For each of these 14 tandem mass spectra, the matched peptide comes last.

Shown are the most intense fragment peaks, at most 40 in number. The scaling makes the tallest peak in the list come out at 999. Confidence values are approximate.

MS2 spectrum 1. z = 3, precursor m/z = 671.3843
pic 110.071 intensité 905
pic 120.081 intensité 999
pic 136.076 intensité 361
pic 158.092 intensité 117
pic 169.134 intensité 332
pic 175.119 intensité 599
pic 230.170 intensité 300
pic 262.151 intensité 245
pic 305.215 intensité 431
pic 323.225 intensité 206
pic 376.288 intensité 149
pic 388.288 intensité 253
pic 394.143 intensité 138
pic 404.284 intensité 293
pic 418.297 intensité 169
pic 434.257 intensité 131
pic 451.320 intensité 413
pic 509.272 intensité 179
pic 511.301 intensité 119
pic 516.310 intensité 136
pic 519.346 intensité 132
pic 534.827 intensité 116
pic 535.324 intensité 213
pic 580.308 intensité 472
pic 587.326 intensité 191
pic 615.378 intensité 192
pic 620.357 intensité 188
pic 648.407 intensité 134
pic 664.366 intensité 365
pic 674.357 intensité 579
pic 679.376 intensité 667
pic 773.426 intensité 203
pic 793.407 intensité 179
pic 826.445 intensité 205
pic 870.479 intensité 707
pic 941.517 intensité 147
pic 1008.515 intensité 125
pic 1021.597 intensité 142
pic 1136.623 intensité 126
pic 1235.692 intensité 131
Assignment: [+304.2071]-VMEIVDADEK[+304.2071]VR
Confidence in the match: 99%
Formula: C75[13C]14H152N18[15N]4O27S | Matched intensity: 23% | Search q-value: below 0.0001 | Protein match: FACT complex subunit SPT16 (SUPT16H, Q9Y5B9) | Species: Homo sapiens | Neutral mass: 2011.131 Da | Order not shown by the fragments: A7-V11
Assignments: 175.119 -> y1, 305.215 -> intact tag, 664.366 -> b3, 404.284 -> b1, 535.324 -> b2, 376.288 -> a1, 1021.597 -> y6, 1235.692 -> y8, 1136.623 -> y7, 511.301 -> y6^2+, 158.092 -> y1-NH3

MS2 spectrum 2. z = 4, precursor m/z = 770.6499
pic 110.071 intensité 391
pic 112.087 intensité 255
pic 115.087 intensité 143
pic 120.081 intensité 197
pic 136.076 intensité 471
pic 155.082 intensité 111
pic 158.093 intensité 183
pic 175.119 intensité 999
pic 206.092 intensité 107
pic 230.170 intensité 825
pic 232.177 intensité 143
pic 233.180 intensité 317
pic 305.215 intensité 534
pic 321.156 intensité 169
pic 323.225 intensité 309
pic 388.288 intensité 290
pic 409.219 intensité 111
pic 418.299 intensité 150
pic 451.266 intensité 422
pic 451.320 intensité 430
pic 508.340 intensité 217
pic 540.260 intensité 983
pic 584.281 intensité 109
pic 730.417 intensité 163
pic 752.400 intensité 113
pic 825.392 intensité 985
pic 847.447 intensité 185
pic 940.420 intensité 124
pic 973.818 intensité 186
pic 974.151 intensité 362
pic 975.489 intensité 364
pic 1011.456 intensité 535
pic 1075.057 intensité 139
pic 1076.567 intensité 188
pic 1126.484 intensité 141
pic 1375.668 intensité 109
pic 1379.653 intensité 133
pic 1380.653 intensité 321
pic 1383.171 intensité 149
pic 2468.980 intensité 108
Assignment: [+304.2071]-GTGARPYTGK[+304.2071]VGAEDADGIDMAYR
Confidence in the match: 90%
Formula: C120[13C]14H213N33[15N]4O43S | Matched intensity: 49% | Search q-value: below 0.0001 | Protein match: Alanine--tRNA ligase, cytoplasmic (AARS1, P49588) | Species: Homo sapiens | Neutral mass: 3078.570 Da | Order not shown by the fragments: G1-E14, G18-D20, A22-Y23
Assignments: 175.119 -> y1, 825.392 -> y7, 540.260 -> y4, 1011.456 -> y9, 305.215 -> intact tag, 136.076 -> Y immonium, 112.087 -> R-NH3 immonium, 847.447 -> b20^3+, 158.093 -> y1-NH3, 321.156 -> y2-NH3, 730.417 -> b5-NH3, 1126.484 -> y10, 940.420 -> y8, 752.400 -> b17^3+, 409.219 -> y3

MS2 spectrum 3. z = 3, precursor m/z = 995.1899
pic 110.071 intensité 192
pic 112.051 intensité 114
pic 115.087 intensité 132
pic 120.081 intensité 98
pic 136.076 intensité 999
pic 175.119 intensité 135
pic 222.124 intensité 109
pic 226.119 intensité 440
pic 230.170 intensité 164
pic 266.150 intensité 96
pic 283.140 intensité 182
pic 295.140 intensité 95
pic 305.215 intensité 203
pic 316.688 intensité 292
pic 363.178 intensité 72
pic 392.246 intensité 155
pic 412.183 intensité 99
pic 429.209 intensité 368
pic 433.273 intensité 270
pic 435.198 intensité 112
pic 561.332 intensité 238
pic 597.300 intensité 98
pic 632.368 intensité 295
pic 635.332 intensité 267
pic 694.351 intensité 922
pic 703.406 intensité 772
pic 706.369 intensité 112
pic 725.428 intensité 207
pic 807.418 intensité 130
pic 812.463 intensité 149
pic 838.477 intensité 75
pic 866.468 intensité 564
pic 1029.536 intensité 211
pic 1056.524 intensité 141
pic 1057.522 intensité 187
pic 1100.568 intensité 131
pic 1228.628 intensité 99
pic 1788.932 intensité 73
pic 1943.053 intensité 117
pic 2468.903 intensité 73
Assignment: [+304.2071]-SQDATFSPGSEQAEK[+304.2071]SPGPIVSR
Confidence in the match: 90%
Formula: C116[13C]14H209N31[15N]4O44 | Matched intensity: 17% | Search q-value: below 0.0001 | Protein match: Zinc finger C3HC-type protein 1 (ZC3HC1, Q86WB0) | Species: Homo sapiens | Neutral mass: 2982.548 Da | Order not shown by the fragments: Q2-D3, F6-S7, P8-K15, P17-S22
Assignments: 635.332 -> b3, 725.428 -> y7, 305.215 -> intact tag, 392.246 -> b1, 812.463 -> y8, 175.119 -> y1, 807.418 -> b5, 1943.053 -> y16, 706.369 -> b4, 120.081 -> F immonium

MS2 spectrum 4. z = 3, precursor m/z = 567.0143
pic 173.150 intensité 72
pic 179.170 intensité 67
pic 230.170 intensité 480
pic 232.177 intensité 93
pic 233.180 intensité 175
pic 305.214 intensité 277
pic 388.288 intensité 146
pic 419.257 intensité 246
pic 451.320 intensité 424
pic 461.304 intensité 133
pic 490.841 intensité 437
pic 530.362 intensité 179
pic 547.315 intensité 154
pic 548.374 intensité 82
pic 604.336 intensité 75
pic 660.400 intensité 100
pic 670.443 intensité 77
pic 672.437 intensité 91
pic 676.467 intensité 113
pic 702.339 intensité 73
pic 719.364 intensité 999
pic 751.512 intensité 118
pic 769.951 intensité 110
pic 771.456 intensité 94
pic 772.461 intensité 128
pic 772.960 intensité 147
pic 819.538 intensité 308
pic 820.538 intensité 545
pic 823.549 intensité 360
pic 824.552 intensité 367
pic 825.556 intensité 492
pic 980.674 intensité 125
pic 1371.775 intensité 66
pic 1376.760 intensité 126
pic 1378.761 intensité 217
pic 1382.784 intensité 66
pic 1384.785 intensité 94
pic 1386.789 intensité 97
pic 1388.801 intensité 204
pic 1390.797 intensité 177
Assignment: [+304.2071]-NQGDPK[+304.2071]K[+304.2071]
Confidence in the match: 99%
Formula: C56[13C]21H130N14[15N]6O21 | Matched intensity: 34% | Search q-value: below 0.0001 | Protein match: Nucleolin (NCL, P19338) | Species: Homo sapiens | Neutral mass: 1698.021 Da | Order not shown by the fragments: P5-K6
Assignments: 719.364 -> b4, 490.841 -> y3^2+, 451.320 -> y1, 305.214 -> intact tag, 419.257 -> b1, 547.315 -> b2, 980.674 -> y3, 604.336 -> b3, 702.339 -> b4-NH3

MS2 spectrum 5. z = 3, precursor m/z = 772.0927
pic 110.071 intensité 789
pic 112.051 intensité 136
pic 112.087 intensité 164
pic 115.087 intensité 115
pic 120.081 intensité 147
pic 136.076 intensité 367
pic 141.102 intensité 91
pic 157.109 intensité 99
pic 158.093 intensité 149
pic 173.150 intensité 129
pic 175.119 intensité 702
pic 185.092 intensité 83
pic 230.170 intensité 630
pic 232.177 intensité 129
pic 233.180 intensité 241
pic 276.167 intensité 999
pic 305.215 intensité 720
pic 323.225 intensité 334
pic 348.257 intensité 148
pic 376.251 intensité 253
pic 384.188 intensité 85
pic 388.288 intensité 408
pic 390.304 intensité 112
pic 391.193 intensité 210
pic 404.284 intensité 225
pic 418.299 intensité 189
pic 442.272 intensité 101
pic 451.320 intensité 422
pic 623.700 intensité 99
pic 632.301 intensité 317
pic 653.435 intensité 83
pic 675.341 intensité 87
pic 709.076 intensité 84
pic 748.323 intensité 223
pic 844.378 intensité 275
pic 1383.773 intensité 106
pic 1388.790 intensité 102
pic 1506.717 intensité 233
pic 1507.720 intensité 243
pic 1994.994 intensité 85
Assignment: [+304.2071]-AK[+304.2071]PFLSNSLGGQDDTR
Confidence in the match: 90%
Formula: C88[13C]14H166N24[15N]4O32 | Matched intensity: 45% | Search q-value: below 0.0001 | Protein match: SH3 and PX domain-containing protein 2B (SH3PXD2B, A1X283) | Species: Homo sapiens | Neutral mass: 2313.256 Da | Order not shown by the fragments: P3-L9, G10-D13
Assignments: 276.167 -> y2, 305.215 -> intact tag, 175.119 -> y1, 844.378 -> y8-NH3, 376.251 -> b1, 1507.720 -> y14 isotope, 1506.717 -> y14, 748.323 -> y7, 391.193 -> y3, 112.087 -> R-NH3 immonium, 158.093 -> y1-NH3, 348.257 -> a1, 120.081 -> F immonium, 157.109 -> y1-H2O

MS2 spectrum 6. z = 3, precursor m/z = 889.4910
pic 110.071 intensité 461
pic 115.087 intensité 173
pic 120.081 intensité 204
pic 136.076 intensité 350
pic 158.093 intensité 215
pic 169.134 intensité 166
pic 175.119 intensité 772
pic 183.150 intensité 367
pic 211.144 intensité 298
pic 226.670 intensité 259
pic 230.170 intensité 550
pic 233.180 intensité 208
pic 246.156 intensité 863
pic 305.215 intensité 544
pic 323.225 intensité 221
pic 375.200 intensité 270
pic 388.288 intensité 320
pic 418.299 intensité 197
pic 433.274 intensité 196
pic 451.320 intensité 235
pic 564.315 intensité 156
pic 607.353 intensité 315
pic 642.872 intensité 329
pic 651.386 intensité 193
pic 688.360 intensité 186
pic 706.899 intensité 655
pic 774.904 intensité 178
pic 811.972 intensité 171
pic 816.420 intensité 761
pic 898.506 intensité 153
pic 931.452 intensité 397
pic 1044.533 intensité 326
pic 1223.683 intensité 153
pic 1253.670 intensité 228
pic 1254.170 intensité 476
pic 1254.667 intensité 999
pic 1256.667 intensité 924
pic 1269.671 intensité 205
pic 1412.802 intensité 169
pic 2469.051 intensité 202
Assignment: [+304.2071]-VGRPSNIGQAQPIIDQLAEEAR
Confidence in the match: 90%
Formula: C108[13C]7H193N33[15N]2O37 | Matched intensity: 55% | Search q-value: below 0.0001 | Protein match: Poly(U)-binding-splicing factor PUF60 (PUF60, Q9UHX1) | Species: Homo sapiens | Neutral mass: 2665.451 Da | Order not shown by the fragments: V1-Q9, P12-I13, L17-E19
Assignments: 1254.667 -> y11, 246.156 -> y2, 175.119 -> y1, 816.420 -> y7, 706.899 -> b11^2+, 305.215 -> intact tag, 931.452 -> y8, 183.150 -> internal PI-CO, 642.872 -> b10^2+, 1044.533 -> y9, 607.353 -> b9^2+, 211.144 -> internal PI, 375.200 -> y3, 158.093 -> y1-NH3, 688.360 -> y6, 811.972 -> b13^2+, 1412.802 -> b11, 898.506 -> b6-NH3

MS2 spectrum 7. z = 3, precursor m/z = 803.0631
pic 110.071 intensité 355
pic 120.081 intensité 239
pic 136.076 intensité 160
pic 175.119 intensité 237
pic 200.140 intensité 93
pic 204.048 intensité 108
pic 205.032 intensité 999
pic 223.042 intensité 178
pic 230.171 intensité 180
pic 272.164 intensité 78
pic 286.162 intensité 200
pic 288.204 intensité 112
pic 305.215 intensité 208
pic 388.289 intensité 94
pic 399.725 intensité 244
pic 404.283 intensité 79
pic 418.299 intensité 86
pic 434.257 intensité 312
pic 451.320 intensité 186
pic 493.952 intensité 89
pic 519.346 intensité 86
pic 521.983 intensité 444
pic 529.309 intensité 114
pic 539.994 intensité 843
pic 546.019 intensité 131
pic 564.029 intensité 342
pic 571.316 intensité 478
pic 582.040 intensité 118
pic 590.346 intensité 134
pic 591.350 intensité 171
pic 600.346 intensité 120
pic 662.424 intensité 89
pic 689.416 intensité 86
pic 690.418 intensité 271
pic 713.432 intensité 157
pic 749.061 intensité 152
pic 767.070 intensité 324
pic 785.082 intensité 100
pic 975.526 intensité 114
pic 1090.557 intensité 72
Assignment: [+304.2071]-EHINLGCDMDFDIAGPSIR
Confidence in the match: 99%
Formula: C97[13C]7H164N26[15N]2O33S2 | Matched intensity: 35% | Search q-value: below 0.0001 | Protein match: Non-selective voltage-gated ion channel VDAC1 (VDAC1, P21796) | Species: Homo sapiens | Neutral mass: 2406.167 Da | Order not shown by the fragments: I3-N4, L5-M9, F11-D12, G15-S17
Assignments: 571.316 -> b2, 110.071 -> H immonium, 434.257 -> b1, 399.725 -> b4^2+, 120.081 -> F immonium, 175.119 -> y1, 305.215 -> intact tag, 286.162 -> b2^2+, 713.432 -> y7, 600.346 -> y6, 975.526 -> y9, 529.309 -> y5, 288.204 -> y2, 1090.557 -> y10

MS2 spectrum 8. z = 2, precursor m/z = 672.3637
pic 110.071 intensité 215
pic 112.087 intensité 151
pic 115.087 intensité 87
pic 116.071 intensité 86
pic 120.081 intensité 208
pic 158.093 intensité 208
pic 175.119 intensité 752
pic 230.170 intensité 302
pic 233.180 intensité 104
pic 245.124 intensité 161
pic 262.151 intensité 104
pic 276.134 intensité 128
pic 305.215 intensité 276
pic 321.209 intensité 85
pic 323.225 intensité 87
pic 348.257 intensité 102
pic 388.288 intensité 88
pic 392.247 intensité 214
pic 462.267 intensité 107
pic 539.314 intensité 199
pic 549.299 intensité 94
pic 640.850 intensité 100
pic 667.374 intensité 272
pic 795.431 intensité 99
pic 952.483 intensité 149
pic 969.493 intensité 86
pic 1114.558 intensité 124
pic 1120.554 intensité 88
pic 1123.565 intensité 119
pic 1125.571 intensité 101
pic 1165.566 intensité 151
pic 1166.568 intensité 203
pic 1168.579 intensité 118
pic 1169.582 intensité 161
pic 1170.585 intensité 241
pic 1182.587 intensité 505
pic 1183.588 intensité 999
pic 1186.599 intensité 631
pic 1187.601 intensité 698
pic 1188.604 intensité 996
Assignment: [+304.2071]-SFQQSSLSR
Confidence in the match: 99%
Formula: C51[13C]7H95N15[15N]2O19 | Matched intensity: 32% | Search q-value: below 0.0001 | Protein match: Matrin-3 (MATR3, P43243) | Species: Homo sapiens | Neutral mass: 1342.713 Da | Order not shown by the fragments: none
Assignments: 175.119 -> y1, 305.215 -> intact tag, 667.374 -> b3, 392.247 -> b1, 120.081 -> F immonium, 158.093 -> y1-NH3, 539.314 -> b2, 245.124 -> y2-NH3, 112.087 -> R-NH3 immonium, 952.483 -> y8, 462.267 -> y4, 262.151 -> y2, 795.431 -> b4, 549.299 -> y5, 969.493 -> b6

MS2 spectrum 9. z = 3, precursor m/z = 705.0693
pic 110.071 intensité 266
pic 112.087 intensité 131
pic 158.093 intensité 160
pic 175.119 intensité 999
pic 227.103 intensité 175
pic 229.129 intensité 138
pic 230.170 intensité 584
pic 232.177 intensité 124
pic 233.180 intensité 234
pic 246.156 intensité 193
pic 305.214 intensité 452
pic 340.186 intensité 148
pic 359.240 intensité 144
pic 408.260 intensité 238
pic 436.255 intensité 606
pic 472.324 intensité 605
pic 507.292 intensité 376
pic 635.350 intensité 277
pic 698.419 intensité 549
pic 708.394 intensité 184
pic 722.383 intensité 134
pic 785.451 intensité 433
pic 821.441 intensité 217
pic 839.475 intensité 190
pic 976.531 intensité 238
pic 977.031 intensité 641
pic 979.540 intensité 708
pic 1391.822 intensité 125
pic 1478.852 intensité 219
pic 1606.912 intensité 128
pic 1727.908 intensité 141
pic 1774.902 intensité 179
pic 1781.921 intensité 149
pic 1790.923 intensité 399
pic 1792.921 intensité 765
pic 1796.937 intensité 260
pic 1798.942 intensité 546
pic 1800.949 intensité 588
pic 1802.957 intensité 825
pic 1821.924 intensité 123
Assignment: [+304.2071]-MAQSSSK[+304.2071]SPELLAR
Confidence in the match: 99%
Formula: C78[13C]14H159N21[15N]4O28S | Matched intensity: 50% | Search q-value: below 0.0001 | Protein match: Cullin-1 (CUL1, Q13616) | Species: Homo sapiens | Neutral mass: 2112.186 Da | Order not shown by the fragments: S5-K7, P9-E10
Assignments: 175.119 -> y1, 436.255 -> b1, 472.324 -> y4, 698.419 -> y6, 305.214 -> intact tag, 785.451 -> y7, 507.292 -> b2, 635.350 -> b3, 408.260 -> a1, 1478.852 -> y11, 821.441 -> b10^2+, 246.156 -> y2, 839.475 -> y13^2+, 708.394 -> b8^2+, 227.103 -> internal PE, 158.093 -> y1-NH3, 340.186 -> internal PEL, 359.240 -> y3, 229.129 -> y2-NH3, 722.383 -> b4, 112.087 -> R-NH3 immonium, 1606.912 -> y12, 1391.822 -> y10

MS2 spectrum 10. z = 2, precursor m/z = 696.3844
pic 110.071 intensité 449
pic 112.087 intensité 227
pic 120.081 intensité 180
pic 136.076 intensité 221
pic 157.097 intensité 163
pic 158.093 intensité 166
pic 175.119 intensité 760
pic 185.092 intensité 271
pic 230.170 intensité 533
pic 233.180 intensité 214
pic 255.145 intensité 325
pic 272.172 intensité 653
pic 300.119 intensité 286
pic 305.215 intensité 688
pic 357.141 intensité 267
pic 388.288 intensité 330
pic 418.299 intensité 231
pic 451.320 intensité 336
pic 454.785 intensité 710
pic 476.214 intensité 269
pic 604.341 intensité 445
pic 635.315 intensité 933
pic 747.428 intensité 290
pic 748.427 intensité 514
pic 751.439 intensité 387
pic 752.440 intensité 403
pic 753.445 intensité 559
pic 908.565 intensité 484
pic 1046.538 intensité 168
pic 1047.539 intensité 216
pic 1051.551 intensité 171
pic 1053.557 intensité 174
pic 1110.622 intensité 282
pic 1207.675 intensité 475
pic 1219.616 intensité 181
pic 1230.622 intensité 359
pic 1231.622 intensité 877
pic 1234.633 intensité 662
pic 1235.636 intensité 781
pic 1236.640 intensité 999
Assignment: [+42.0106]-AAPSDGFK[+304.2071]PR
Confidence in the match: 99%
Formula: C56[13C]7H99N15[15N]2O18 | Matched intensity: 38% | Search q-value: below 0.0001 | Protein match: Ribosomal RNA small subunit methyltransferase NEP1 (EMG1, Q92979) | Species: Homo sapiens | Neutral mass: 1390.754 Da | Order not shown by the fragments: A1-A2, S4-D5, G6-K8
Assignments: 175.119 -> y1, 454.785 -> y5^2+, 305.215 -> intact tag, 272.172 -> y2, 908.565 -> y5, 1207.675 -> y8, 604.341 -> y8^2+, 255.145 -> y2-NH3, 300.119 -> internal PSD, 1110.622 -> y7, 185.092 -> b2, 357.141 -> internal PSDG, 112.087 -> R-NH3 immonium, 120.081 -> F immonium, 158.093 -> y1-NH3, 157.097 -> a2

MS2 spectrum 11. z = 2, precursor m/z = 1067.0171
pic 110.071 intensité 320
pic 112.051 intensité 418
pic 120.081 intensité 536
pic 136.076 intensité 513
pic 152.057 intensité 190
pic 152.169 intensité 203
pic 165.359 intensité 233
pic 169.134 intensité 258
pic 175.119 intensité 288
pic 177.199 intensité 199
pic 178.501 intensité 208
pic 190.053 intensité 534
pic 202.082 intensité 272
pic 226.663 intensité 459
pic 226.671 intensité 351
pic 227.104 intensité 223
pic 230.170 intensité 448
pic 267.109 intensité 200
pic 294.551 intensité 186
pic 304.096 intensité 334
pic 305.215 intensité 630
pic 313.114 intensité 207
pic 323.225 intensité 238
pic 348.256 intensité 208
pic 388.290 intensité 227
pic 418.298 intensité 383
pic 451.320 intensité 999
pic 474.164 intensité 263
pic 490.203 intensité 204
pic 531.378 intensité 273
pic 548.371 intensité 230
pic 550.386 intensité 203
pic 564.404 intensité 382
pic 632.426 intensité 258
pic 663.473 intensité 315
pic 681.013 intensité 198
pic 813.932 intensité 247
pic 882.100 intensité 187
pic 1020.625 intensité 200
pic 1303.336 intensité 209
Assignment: [+42.0106]-M[+15.9949]NSTEFTEDVEEVLK[+304.2071]
Confidence in the match: 90%
Formula: C85[13C]7H146N18[15N]2O35S | Matched intensity: 34% | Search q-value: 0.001 | Protein match: BEN domain-containing protein 3 (BEND3, Q5T5X7) | Species: Homo sapiens | Neutral mass: 2132.020 Da | Order not shown by the fragments: S3-D9, V10-E12
Assignments: 451.320 -> y1, 305.215 -> intact tag, 120.081 -> F immonium, 190.053 -> b1, 564.404 -> y2, 304.096 -> b2, 663.473 -> y3, 474.164 -> b4-H2O, 1020.625 -> y6

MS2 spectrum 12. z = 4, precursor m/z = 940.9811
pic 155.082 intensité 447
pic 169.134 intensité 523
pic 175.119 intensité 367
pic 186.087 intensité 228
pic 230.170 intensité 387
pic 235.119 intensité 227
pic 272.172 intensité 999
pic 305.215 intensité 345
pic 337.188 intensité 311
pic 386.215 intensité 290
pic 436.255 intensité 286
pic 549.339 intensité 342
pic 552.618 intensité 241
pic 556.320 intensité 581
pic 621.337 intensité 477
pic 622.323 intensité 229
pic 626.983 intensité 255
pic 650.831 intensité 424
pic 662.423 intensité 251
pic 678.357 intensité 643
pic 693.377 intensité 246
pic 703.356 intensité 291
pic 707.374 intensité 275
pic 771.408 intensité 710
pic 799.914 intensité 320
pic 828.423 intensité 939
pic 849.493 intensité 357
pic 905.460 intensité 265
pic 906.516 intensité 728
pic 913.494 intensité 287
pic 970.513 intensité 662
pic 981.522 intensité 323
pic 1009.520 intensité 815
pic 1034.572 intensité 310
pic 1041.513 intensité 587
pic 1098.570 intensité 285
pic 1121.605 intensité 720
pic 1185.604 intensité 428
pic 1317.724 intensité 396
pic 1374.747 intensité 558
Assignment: [+304.2071]-GMQGPPHPHGIQGGPGSQGIQGPVSQGPLM[+15.9949]GLNPR
Confidence in the match: 99%
Formula: C155[13C]7H259N49[15N]2O48S2 | Matched intensity: 85% | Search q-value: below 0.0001 | Protein match: pre-mRNA 3' end processing protein WDR33 (WDR33, Q9C0J8) | Species: Homo sapiens | Neutral mass: 3759.895 Da | Order not shown by the fragments: G1-Q3, P5-H7, P8-H9, P15-G16, S17-G19, I20-V24, P28-L29, G31-L32
Assignments: 272.172 -> y2, 828.423 -> b14^2+, 1009.520 -> b7, 906.516 -> y9-CH4SO, 1121.605 -> y11-CH4SO, 771.408 -> b12^2+, 970.513 -> y9, 678.357 -> b4, 1041.513 -> b19^2+, 556.320 -> y5, 1374.747 -> y14-CH4SO, 621.337 -> b3, 155.082 -> internal GP, 1185.604 -> y11, 650.831 -> b10^2+, 1317.724 -> y13-CH4SO, 175.119 -> y1, 849.493 -> y8-CH4SO, 305.215 -> intact tag, 981.522 -> a7, 799.914 -> b13^2+, 1034.572 -> y10-CH4SO, 703.356 -> y6, 386.215 -> y3, 913.494 -> y8, 1098.570 -> y10, 707.374 -> b11^2+, 905.460 -> b16^2+, 552.618 -> b14^3+, 622.323 -> b9^2+, 186.087 -> internal QG, 235.119 -> internal PH

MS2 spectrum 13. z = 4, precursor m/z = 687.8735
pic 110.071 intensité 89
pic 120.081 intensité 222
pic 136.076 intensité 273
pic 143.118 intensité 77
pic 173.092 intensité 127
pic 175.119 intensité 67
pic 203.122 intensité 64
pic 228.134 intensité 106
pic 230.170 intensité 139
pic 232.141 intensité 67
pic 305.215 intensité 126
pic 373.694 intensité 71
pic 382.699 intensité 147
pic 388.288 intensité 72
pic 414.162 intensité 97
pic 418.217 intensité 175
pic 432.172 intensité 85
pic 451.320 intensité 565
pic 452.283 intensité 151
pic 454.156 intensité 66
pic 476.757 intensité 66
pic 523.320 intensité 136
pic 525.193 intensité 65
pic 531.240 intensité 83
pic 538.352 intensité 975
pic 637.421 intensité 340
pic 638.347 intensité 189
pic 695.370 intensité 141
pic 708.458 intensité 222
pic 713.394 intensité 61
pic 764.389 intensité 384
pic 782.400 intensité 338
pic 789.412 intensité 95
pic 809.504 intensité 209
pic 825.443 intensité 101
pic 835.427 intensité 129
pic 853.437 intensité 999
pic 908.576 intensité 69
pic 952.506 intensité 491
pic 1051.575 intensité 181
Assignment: [+304.2071]-FADGSAVVQSGDTAVMVTAVSK[+304.2071]
Confidence in the match: 99%
Formula: C107[13C]14H200N26[15N]4O39S | Matched intensity: 78% | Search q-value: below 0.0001 | Protein match: Polyribonucleotide nucleotidyltransferase 1, mitochondrial (PNPT1, Q8TCS8) | Species: Homo sapiens | Neutral mass: 2747.465 Da | Order not shown by the fragments: Q9-G11, D12-M16
Assignments: 853.437 -> b6, 538.352 -> y2, 451.320 -> y1, 952.506 -> b7, 764.389 -> b5-H2O, 637.421 -> y3, 782.400 -> b5, 708.458 -> y4, 120.081 -> F immonium, 809.504 -> y5, 638.347 -> b3, 1051.575 -> b8, 452.283 -> b1, 695.370 -> b4, 523.320 -> b2, 835.427 -> b6-H2O, 173.092 -> internal TA, 305.215 -> intact tag, 228.134 -> internal VQ, 825.443 -> a6, 908.576 -> y6, 713.394 -> y11^2+

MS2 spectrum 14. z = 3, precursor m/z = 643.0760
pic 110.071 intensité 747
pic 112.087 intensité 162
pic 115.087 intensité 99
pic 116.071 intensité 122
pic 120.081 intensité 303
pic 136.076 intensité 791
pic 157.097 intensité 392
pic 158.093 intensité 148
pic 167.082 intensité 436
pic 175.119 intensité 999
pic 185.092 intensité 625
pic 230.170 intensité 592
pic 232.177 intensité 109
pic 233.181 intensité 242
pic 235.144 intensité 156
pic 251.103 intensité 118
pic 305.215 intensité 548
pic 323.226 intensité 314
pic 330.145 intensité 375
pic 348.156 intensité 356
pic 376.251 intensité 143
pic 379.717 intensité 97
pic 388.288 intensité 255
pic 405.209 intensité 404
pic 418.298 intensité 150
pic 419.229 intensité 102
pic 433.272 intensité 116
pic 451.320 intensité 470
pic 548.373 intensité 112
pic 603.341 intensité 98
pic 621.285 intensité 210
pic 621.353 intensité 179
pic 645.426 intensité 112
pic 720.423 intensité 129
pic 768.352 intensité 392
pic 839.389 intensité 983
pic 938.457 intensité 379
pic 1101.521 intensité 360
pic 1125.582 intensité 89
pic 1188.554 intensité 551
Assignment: [+304.2071]-AASSVPNLK[+304.2071]K[+304.2071]
Confidence in the match: 90%
Formula: C68[13C]21H154N16[15N]6O23 | Matched intensity: 13% | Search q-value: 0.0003 | Protein match: Microtubule-associated protein 1S (MAP1S, Q66K74) | Species: Homo sapiens | Neutral mass: 1926.206 Da | Order not shown by the fragments: A2-S4, P6-K9
Assignments: 305.215 -> intact tag, 451.320 -> y1, 621.353 -> b4, 376.251 -> b1, 720.423 -> b5, 645.426 -> y6-NH3^2+, 603.341 -> b4-H2O

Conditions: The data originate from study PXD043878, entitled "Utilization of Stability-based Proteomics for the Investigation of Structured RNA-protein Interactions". The sample was prepared from Homo sapiens. Recorded for this sample: strain: LNCaP; material: nuclear lysate. Proteins were subjected to digestion with trypsin. Instrument and fragmentation method: Orbitrap Exploris 480, HCD.